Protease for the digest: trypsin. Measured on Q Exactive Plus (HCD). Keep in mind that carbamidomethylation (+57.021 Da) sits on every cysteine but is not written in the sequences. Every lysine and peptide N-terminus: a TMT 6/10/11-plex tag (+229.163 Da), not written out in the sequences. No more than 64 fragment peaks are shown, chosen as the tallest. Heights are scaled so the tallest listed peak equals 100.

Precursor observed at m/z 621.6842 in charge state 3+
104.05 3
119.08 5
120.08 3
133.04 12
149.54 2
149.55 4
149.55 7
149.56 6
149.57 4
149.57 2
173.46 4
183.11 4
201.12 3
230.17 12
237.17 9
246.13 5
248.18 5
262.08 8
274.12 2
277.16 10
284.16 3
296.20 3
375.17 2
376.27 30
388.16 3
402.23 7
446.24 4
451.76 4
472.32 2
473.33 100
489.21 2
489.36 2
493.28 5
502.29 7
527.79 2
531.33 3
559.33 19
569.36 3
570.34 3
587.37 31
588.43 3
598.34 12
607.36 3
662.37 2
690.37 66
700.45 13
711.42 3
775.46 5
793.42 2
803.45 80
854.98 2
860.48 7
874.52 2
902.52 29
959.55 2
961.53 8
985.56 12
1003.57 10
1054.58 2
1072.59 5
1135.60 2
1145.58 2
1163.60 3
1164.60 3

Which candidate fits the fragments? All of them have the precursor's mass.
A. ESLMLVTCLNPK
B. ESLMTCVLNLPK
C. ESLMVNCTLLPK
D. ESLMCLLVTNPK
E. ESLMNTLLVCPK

Option A. Counting the matched b and y ions gives 14 for A, 8 for B, 6 for C, 7 for D and 6 for E.

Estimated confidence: almost certain, 99%
Fragment annotation:
imm. M 104.05
imm. C(cam) 133.04
int(SL-18) 183.11
int(SL) 201.12
whole tag 230.17
y2^2 237.17
int(CL-28) 246.13
int(TC) 262.08
int(CL) 274.12
int(TCL) 375.17
y1 376.27
int(CLN) 388.16
b2 446.24
y2 473.33
int(TCLN) 489.21
y11^3 502.29
a3 531.33
b3 559.33
y3-18 569.36
y3-17 570.34
y3 587.37
a4 662.37
b4 690.37
y4 700.45
a5 775.46
b5 803.45
y5 860.48
a6 874.52
b6 902.52
y6 961.53
b7-18 985.56
b7 1003.57
a8 1135.60
b8-18 1145.58
b8 1163.60
b8+i 1164.60